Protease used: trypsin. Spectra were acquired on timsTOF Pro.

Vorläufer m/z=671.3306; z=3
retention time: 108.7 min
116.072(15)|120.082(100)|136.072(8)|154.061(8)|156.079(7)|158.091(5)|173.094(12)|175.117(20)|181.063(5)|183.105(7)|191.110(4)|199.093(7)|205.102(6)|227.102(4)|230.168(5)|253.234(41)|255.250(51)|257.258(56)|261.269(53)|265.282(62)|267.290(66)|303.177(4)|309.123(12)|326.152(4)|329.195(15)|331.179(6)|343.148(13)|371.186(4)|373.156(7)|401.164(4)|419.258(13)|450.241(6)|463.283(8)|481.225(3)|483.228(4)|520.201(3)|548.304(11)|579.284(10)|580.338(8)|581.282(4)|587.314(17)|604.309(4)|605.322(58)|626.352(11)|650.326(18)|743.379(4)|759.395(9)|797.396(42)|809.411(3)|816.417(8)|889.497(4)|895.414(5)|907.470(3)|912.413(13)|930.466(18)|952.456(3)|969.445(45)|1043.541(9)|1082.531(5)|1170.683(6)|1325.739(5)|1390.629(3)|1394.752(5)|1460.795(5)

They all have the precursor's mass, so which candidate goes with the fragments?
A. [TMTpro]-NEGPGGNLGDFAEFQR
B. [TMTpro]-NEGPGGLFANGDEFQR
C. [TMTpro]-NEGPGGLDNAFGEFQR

Best fit: A
Matched fragment ions of the b and y series: 16 for A, 9 for B and 9 for C.

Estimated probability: 99%
Ions assigned: y1 (175.12); y2 (303.18); y3 (450.24); y4 (579.28); y5 (650.33); y6 (797.40); y7 (912.41); y8 (969.45); y9 (1082.53); b1 (419.26); b2 (548.30); b3 (605.32); b5 (759.40); b6 (816.42); b7 (930.47); b8 (1043.54); y1-NH3 (158.09); y13-NH3 (1390.63); b3-H2O (587.31); F immonium (120.08)